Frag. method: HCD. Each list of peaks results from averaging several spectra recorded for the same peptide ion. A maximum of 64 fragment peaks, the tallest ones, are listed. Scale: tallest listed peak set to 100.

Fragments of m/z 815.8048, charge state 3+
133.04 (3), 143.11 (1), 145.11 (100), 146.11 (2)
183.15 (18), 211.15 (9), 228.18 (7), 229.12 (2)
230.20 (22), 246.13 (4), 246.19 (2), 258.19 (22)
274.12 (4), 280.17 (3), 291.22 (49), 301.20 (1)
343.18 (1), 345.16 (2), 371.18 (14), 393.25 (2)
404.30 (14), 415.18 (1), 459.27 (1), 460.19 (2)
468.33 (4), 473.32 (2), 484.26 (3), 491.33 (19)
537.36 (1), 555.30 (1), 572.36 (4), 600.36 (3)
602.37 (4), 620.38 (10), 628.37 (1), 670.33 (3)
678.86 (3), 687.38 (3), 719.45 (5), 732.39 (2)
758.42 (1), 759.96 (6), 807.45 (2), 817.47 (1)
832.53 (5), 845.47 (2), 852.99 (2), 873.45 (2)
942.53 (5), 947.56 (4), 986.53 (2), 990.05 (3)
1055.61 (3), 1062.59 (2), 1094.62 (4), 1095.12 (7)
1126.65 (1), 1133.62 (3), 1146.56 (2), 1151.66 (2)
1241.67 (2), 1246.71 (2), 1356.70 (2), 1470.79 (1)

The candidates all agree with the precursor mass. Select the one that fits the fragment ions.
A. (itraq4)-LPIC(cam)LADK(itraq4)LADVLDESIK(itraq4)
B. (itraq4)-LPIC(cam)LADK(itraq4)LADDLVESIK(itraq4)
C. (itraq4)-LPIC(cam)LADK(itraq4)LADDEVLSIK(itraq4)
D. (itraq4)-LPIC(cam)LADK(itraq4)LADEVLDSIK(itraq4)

Answer: B ((itraq4)-LPIC(cam)LADK(itraq4)LADDLVESIK(itraq4)). Matched b and y fragment ions: 17 for A, 20 for B, 18 for C and 17 for D.

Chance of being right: 0.99
Fragment ions:
mz,ion
291.22,y1
146.11,y1(2+)
404.30,y2
491.33,y3
620.38,y4
719.45,y5
832.53,y6
947.56,y7
1062.59,y8
1133.62,y9
1246.71,y10
759.96,y11(2+)
817.47,y12(2+)
852.99,y13(2+)
1094.62,y17(2+)
258.19,b1
468.33,b3
628.37,b4
600.36,b8(2+)
807.45,b12(2+)
473.32,y3-H2O
602.37,y4-H2O
230.20,a1
183.15,int(PI-CO)
211.15,int(PI)
229.12,int(DL)
246.13,int(IC(cam)-CO)
274.12,int(IC(cam))
345.16,int(C(cam)LA)
371.18,int(PIC(cam))
415.18,int(LADD)
459.27,int(ADK(itraq4))
460.19,int(C(cam)LAD)
484.26,int(PIC(cam)L)
555.30,int(PIC(cam)LA)
572.36,int(LADK(itraq4))
670.33,int(PIC(cam)LAD)
133.04,immonium C(cam)
145.11,tag ion
1095.12,y17(2+) isotope